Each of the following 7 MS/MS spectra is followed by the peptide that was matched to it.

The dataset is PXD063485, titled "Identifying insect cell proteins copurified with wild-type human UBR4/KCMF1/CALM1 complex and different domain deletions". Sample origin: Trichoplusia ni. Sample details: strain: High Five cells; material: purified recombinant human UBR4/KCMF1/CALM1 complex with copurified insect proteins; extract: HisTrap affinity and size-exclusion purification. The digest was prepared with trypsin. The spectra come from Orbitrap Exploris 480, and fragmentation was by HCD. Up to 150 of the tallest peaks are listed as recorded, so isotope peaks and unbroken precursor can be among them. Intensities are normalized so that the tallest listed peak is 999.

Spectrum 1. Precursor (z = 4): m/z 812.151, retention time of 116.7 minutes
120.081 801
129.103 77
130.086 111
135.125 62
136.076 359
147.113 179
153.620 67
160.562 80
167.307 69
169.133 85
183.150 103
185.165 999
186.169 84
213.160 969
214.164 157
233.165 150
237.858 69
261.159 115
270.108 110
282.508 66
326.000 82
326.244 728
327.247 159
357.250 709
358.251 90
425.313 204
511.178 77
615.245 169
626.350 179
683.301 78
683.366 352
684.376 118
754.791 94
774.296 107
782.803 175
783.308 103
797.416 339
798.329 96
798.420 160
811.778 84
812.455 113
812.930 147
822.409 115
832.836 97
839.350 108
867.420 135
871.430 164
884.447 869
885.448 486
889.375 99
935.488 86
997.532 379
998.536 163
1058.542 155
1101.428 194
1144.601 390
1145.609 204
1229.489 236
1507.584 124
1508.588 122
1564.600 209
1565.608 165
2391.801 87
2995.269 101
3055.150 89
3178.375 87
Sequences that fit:
1. VILVPWDHDFTSDQYDGLFISNGPGDPIK: very likely, 90%
Assigned peaks: 120.08 [immonium F], 129.10 [y1-H2O], 130.09 [y1-NH3], 136.08 [immonium Y], 147.11 [y1], 185.17 [a2], 186.17 [a2 isotope], 213.16 [b2], 214.16 [b2 isotope], 233.17 [int(LF-CO)], 261.16 [int(LF)], 270.11 [int(PGD)], 326.24 [b3], 327.25 [b3 isotope], 357.25 [y3], 358.25 [y3 isotope], 425.31 [b4], 626.35 [y6], 683.37 [y7], 797.42 [y8], 798.42 [y8 isotope], 867.42 [y9-NH3], 884.45 [y9], 885.45 [y9 isotope], 997.53 [y10], 998.54 [y10 isotope], 1144.60 [y11], 1145.61 [y11 isotope]

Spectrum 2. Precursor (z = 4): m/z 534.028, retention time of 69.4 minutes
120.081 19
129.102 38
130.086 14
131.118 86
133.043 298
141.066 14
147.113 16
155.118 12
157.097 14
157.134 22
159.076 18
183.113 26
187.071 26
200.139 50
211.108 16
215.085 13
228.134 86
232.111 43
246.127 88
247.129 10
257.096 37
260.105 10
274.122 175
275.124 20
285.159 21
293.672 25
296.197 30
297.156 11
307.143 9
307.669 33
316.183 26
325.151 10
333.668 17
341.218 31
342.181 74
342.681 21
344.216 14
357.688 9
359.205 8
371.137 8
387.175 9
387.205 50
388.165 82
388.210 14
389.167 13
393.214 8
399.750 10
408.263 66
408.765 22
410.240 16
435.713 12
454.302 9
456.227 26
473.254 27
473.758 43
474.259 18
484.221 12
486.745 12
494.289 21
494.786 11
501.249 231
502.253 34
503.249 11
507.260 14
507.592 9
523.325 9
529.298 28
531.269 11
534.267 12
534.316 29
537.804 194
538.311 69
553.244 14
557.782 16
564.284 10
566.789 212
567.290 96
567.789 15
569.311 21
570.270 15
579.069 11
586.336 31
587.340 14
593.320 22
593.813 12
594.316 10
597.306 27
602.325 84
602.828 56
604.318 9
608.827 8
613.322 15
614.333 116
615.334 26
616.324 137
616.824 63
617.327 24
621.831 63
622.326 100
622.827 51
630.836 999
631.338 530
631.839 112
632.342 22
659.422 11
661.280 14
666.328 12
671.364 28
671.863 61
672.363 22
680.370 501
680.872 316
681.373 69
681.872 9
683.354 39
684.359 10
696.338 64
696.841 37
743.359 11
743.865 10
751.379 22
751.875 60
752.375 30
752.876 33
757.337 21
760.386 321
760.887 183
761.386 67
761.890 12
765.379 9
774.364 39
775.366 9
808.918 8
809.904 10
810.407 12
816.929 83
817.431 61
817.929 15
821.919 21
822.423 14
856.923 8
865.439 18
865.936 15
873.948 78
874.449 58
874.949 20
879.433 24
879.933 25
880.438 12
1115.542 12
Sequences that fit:
1. LC(cam)LNIC(cam)VGESGDRLTRAAK: near certain, 99%
Assigned peaks: 129.10 [y1-H2O], 130.09 [y1-NH3], 133.04 [immonium C(cam)], 147.11 [y1], 157.10 [int(VG)], 159.08 [int(GE-CO)], 187.07 [int(GE)], 200.14 [y2-H2O], 228.13 [int(LN)], 232.11 [int(C(cam)V-CO)], 246.13 [a2], 247.13 [a2 isotope], 260.11 [int(C(cam)V)], 274.12 [b2], 275.12 [b2 isotope], 341.22 [int(LNI)], 387.21 [b3], 388.17 [int(C(cam)LN)], 388.21 [b3 isotope], 389.17 [int(C(cam)LN) isotope], 399.75 [y7-NH3 2+], 408.26 [y7 2+], 408.77 [y7 2+ isotope], 473.25 [a4], 474.26 [a4 isotope], 484.22 [b4-NH3], 494.29 [y9 2+], 494.79 [y9 2+ isotope], 501.25 [b4], 502.25 [b4 isotope], 507.26 [y14 3+], 507.59 [y14 3+ isotope], 537.80 [y10 2+], 586.34 [a5], 587.34 [a5 isotope], 593.32 [y11-H2O 2+], 593.81 [y11-NH3 2+], 594.32 [y11-NH3 2+ isotope], 597.31 [b5-NH3], 602.33 [y11 2+], 602.83 [y11 2+ isotope], 614.33 [b5], 615.33 [b5 isotope], 621.83 [y12-H2O 2+], 622.33 [y12-NH3 2+], 622.83 [y12-NH3 2+ isotope], 630.84 [y12 2+], 631.34 [y12 2+ isotope], 631.84 [y12 2+ 2nd isotope], 632.34 [y12 2+ 3rd isotope], 659.42 [y6], 671.36 [y13-H2O 2+], 671.86 [y13-NH3 2+], 672.36 [y13-NH3 2+ isotope], 680.37 [y13 2+], 680.87 [y13 2+ isotope], 681.37 [y13 2+ 2nd isotope], 681.87 [y13 2+ 3rd isotope], 751.38 [y14-H2O 2+], 751.88 [y14-NH3 2+], 752.38 [y14-NH3 2+ isotope], 752.88 [y14-NH3 2+ 2nd isotope], 757.34 [b6-NH3], 760.39 [y14 2+], 760.89 [y14 2+ isotope], 761.39 [y14 2+ 2nd isotope], 761.89 [y14 2+ 3rd isotope], 774.36 [b6], 775.37 [b6 isotope], 816.93 [y15 2+], 817.43 [y15 2+ isotope], 817.93 [y15 2+ 2nd isotope], 865.44 [y16-NH3 2+], 865.94 [y16-NH3 2+ isotope], 873.95 [y16 2+], 874.45 [y16 2+ isotope], 874.95 [y16 2+ 2nd isotope]

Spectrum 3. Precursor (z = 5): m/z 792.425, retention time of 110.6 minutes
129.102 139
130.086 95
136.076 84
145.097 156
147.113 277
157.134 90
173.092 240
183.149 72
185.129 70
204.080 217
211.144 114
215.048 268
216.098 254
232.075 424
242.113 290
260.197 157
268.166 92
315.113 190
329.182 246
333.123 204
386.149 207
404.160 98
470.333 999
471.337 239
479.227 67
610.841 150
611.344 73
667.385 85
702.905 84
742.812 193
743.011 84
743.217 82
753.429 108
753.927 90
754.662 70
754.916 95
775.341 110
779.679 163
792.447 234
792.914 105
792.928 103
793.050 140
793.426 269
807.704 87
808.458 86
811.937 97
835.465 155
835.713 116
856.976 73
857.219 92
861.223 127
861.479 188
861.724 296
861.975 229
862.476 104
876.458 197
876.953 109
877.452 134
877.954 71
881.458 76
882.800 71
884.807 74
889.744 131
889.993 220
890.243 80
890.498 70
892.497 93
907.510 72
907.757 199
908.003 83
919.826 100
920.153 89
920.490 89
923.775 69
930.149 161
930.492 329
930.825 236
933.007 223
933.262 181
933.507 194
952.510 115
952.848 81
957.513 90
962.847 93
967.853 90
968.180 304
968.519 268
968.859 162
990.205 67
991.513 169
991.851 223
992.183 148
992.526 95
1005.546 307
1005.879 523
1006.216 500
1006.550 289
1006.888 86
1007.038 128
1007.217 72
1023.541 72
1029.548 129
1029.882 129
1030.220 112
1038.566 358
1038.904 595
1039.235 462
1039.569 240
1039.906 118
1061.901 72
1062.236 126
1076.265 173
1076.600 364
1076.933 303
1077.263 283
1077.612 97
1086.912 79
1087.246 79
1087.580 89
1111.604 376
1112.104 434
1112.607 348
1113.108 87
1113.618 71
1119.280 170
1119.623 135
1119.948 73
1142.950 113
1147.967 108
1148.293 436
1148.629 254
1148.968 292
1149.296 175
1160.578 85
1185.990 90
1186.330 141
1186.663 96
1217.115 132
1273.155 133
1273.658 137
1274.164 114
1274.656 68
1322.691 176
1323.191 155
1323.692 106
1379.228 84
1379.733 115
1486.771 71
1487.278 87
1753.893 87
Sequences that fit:
1. AC(cam)TALSQLVLIHSRADPLFLEMHNSARLVEDPLIK: near certain, 99%
Assigned peaks: 129.10 [y1-H2O], 130.09 [y1-NH3], 147.11 [y1], 204.08 [a2], 232.08 [b2], 260.20 [y2], 315.11 [b3-H2O], 329.18 [int(LSQ)], 333.12 [b3], 386.15 [b4-H2O], 404.16 [b4], 470.33 [y4], 471.34 [y4 isotope], 811.94 [y14 2+], 876.46 [y15 2+], 876.95 [y15 2+ isotope], 877.45 [y15 2+ 2nd isotope], 877.95 [y15 2+ 3rd isotope], 930.15 [y24 3+], 930.49 [y24 3+ isotope], 930.83 [y24 3+ 2nd isotope], 933.01 [y16 2+], 933.51 [y16 2+ isotope], 967.85 [y25 3+], 1005.55 [y26 3+], 1005.88 [y26 3+ isotope], 1006.22 [y26 3+ 2nd isotope], 1006.55 [y26 3+ 3rd isotope], 1038.57 [y27 3+], 1038.90 [y27 3+ isotope], 1039.24 [y27 3+ 2nd isotope], 1039.57 [y27 3+ 3rd isotope], 1076.27 [y28 3+], 1076.60 [y28 3+ isotope], 1076.93 [y28 3+ 2nd isotope], 1077.26 [y28 3+ 3rd isotope], 1111.60 [y19 2+], 1112.10 [y19 2+ isotope], 1112.61 [y19 2+ 2nd isotope], 1113.11 [y19 2+ 3rd isotope], 1147.97 [y30 3+]

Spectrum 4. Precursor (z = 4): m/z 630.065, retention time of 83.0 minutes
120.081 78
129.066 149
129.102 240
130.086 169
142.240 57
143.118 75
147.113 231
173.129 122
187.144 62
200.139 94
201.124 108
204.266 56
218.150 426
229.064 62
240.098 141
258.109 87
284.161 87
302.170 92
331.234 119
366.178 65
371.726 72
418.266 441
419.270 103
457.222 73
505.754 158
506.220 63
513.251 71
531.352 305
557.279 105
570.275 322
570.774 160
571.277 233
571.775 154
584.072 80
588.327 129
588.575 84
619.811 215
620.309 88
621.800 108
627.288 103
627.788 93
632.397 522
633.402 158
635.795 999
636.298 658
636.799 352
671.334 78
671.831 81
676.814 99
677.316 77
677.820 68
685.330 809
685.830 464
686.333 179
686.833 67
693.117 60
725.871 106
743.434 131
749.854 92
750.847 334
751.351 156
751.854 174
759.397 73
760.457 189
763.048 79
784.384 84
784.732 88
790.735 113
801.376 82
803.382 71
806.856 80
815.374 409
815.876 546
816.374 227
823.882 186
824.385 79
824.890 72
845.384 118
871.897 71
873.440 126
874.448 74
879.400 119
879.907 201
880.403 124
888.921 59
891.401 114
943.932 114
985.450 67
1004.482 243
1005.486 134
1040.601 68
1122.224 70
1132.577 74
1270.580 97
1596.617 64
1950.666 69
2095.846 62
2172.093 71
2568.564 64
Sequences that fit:
1. MNDSTRSVLHEVMEQQTLSIAK: near certain, 99%
Assigned peaks: 129.10 [y1-H2O], 130.09 [y1-NH3], 147.11 [y1], 200.14 [y2-H2O], 201.12 [y2-NH3], 218.15 [y2], 229.06 [b2-NH3], 240.10 [int(EQ-H2O)], 258.11 [int(EQ)], 284.16 [int(TLS-H2O)], 302.17 [int(TLS)], 331.23 [y3], 366.18 [int(HEV)], 371.73 [y7-H2O 2+], 418.27 [y4], 419.27 [y4 isotope], 457.22 [b12 3+], 531.35 [y5], 627.29 [b11-NH3 2+], 627.79 [b11-NH3 2+ isotope], 632.40 [y6], 633.40 [y6 isotope], 635.80 [b11 2+], 636.30 [b11 2+ isotope], 636.80 [b11 2+ 2nd isotope], 676.81 [b12-NH3 2+], 677.32 [b12-NH3 2+ isotope], 677.82 [b12-NH3 2+ 2nd isotope], 685.33 [b12 2+], 685.83 [b12 2+ isotope], 686.33 [b12 2+ 2nd isotope], 686.83 [b12 2+ 3rd isotope], 743.43 [y7-NH3], 750.85 [b13 2+], 751.35 [b13 2+ isotope], 751.85 [b13 2+ 2nd isotope], 760.46 [y7], 806.86 [b14-NH3 2+], 815.37 [b14 2+], 815.88 [b14 2+ isotope], 816.37 [b14 2+ 2nd isotope], 879.40 [b15 2+], 879.91 [b15 2+ isotope], 880.40 [b15 2+ 2nd isotope], 891.40 [b8], 1004.48 [b9], 1005.49 [b9 isotope], 1270.58 [b11]

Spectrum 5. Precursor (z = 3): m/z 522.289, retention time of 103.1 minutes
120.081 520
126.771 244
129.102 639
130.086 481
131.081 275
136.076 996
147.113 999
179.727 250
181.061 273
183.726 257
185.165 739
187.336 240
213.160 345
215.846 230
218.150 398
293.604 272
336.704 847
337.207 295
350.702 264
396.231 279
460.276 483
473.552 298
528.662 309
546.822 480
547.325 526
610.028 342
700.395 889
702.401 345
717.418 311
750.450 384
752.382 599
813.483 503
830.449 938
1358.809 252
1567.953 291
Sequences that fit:
1. MWRLLIYELEAK: very likely, 95%
Assigned peaks: 129.10 [y1-H2O], 130.09 [y1-NH3], 136.08 [immonium Y], 147.11 [y1], 218.15 [y2], 350.70 [b5 2+], 460.28 [y4], 700.40 [b5], 717.42 [y11 2+], 752.38 [y6], 813.48 [b6]

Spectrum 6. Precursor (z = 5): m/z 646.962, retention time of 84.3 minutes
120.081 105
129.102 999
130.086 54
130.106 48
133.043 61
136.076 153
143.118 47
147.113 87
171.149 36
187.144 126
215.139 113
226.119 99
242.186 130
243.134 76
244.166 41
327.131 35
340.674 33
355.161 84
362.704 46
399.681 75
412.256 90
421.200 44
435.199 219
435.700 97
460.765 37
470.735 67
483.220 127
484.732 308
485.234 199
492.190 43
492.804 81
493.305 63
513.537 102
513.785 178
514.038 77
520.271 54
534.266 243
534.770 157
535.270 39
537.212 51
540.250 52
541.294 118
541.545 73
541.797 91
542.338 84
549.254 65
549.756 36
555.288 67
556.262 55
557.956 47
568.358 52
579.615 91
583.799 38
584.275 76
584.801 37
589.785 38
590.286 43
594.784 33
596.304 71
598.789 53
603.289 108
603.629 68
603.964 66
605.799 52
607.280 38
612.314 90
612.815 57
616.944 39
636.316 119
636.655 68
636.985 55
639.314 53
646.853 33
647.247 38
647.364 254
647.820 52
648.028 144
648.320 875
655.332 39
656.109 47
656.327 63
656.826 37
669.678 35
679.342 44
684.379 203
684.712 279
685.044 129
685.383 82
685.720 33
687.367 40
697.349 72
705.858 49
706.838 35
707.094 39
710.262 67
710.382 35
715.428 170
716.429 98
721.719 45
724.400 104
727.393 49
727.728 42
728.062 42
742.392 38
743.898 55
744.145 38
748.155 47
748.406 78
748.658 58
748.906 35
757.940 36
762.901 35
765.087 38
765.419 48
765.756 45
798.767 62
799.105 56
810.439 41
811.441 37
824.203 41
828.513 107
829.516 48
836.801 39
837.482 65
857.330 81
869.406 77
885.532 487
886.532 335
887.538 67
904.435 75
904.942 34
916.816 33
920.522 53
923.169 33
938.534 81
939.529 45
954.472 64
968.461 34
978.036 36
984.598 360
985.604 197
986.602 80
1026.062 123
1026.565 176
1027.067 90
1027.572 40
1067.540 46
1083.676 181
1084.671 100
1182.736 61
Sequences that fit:
1. LKPQEQLTLEPYERDHAVVVGIFRPPAK: near certain, 99%
Assigned peaks: 120.08 [immonium F], 129.10 [y1-H2O], 130.09 [y1-NH3], 130.11 [y1-H2O isotope], 136.08 [immonium Y], 147.11 [y1], 242.19 [b2], 355.16 [int(PQE)], 362.70 [b6 2+], 412.26 [y4], 460.77 [b8-H2O 2+], 483.22 [int(PQEQ)], 492.80 [y9 2+], 493.31 [y9 2+ isotope], 542.34 [y10 2+], 568.36 [y5], 596.30 [int(PQEQL)], 684.38 [y18 3+], 684.71 [y18 3+ isotope], 685.04 [y18 3+ 2nd isotope], 685.38 [y18 3+ 3rd isotope], 697.35 [int(PQEQLT)], 715.43 [y6], 716.43 [y6 isotope], 724.40 [b6], 727.39 [y19 3+], 727.73 [y19 3+ isotope], 728.06 [y19 3+ 2nd isotope], 765.09 [y20 3+], 765.42 [y20 3+ isotope], 765.76 [y20 3+ 2nd isotope], 798.77 [y21 3+], 799.11 [y21 3+ isotope], 828.51 [y7], 829.52 [y7 isotope], 837.48 [b7], 885.53 [y8], 886.53 [y8 isotope], 887.54 [y8 2nd isotope], 920.52 [b8-H2O], 938.53 [b8], 939.53 [b8 isotope], 984.60 [y9], 985.60 [y9 isotope], 986.60 [y9 2nd isotope], 1026.06 [y18 2+], 1026.57 [y18 2+ isotope], 1027.07 [y18 2+ 2nd isotope], 1027.57 [y18 2+ 3rd isotope], 1083.68 [y10], 1084.67 [y10 isotope], 1182.74 [y11]

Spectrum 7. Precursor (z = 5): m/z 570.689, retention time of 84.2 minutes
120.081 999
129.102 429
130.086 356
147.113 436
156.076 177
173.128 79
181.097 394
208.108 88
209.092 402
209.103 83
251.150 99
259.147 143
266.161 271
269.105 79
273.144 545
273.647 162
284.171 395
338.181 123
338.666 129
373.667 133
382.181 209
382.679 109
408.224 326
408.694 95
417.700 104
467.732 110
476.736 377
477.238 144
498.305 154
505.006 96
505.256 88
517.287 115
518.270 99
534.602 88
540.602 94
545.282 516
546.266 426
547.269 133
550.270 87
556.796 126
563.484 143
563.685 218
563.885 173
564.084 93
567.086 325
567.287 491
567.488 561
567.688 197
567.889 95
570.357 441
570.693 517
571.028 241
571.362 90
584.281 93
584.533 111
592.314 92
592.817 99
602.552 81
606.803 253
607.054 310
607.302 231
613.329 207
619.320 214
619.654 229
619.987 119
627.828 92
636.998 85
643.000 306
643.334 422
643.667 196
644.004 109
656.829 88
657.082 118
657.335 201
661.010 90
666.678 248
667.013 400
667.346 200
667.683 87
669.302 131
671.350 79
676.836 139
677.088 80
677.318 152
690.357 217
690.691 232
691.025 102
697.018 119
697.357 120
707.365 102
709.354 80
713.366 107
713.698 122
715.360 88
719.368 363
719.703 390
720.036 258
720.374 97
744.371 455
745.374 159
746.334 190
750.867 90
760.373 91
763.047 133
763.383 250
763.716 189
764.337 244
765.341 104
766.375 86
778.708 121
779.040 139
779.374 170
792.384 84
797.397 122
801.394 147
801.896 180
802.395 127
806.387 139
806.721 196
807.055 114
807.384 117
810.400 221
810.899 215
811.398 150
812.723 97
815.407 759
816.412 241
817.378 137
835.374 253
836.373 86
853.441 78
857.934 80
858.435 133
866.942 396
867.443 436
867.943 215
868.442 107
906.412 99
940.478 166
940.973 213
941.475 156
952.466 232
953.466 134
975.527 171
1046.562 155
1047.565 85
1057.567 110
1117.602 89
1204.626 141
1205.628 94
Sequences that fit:
1. QPSLHMSAAAASRDITLFHAMDTLHK: near certain, 99%
Assigned peaks: 120.08 [immonium F], 129.10 [y1-H2O], 130.09 [y1-NH3], 147.11 [y1], 208.11 [b2-H2O], 209.09 [b2-NH3], 209.10 [int(HA)], 251.15 [int(LH)], 266.16 [y2-H2O], 269.11 [int(HM)], 273.14 [b5-H2O 2+], 273.65 [b5-H2O 2+ isotope], 284.17 [y2], 338.18 [int(SLH)], 338.67 [b6-H2O 2+], 382.18 [b7-H2O 2+], 408.22 [b4-H2O], 417.70 [b8-H2O 2+], 467.73 [y8-H2O 2+], 476.74 [y8 2+], 477.24 [y8 2+ isotope], 498.31 [y4], 545.28 [b5-H2O], 546.27 [b5-NH3], 547.27 [b5-NH3 isotope], 550.27 [y9 2+], 567.09 [precursor-H2O 5+], 567.29 [precursor-NH3 5+], 567.49 [precursor-NH3 5+ isotope], 567.69 [precursor-NH3 5+ 2nd isotope], 567.89 [precursor-NH3 5+ 3rd isotope], 570.69 [precursor 5+], 613.33 [y5], 619.32 [y16 3+], 619.65 [y16 3+ isotope], 619.99 [y16 3+ 2nd isotope], 643.00 [y17 3+], 643.33 [y17 3+ isotope], 643.67 [y17 3+ 2nd isotope], 644.00 [y17 3+ 3rd isotope], 657.34 [y11 2+], 666.68 [y18 3+], 667.01 [y18 3+ isotope], 667.35 [y18 3+ 2nd isotope], 667.68 [y18 3+ 3rd isotope], 690.36 [y19 3+], 690.69 [y19 3+ isotope], 691.03 [y19 3+ 2nd isotope], 719.37 [y20 3+], 719.70 [y20 3+ isotope], 720.04 [y20 3+ 2nd isotope], 720.37 [y20 3+ 3rd isotope], 744.37 [y6], 745.37 [y6 isotope], 760.37 [b15-NH3 2+], 763.05 [y21 3+], 763.38 [y21 3+ isotope], 763.72 [y21 3+ 2nd isotope], 764.34 [b7-NH3], 765.34 [b7-NH3 isotope], 797.40 [y7-H2O], 810.40 [b16-H2O 2+], 810.90 [b16-H2O 2+ isotope], 811.40 [b16-H2O 2+ 2nd isotope], 815.41 [y7], 816.41 [y7 isotope], 835.37 [b8-NH3], 836.37 [b8-NH3 isotope], 866.94 [b17-H2O 2+], 867.44 [b17-H2O 2+ isotope], 867.94 [b17-H2O 2+ 2nd isotope], 868.44 [b17-H2O 2+ 3rd isotope], 906.41 [b9-NH3], 940.48 [b18-H2O 2+], 940.97 [b18-NH3 2+], 941.48 [b18-NH3 2+ isotope], 952.47 [y8], 953.47 [y8 isotope]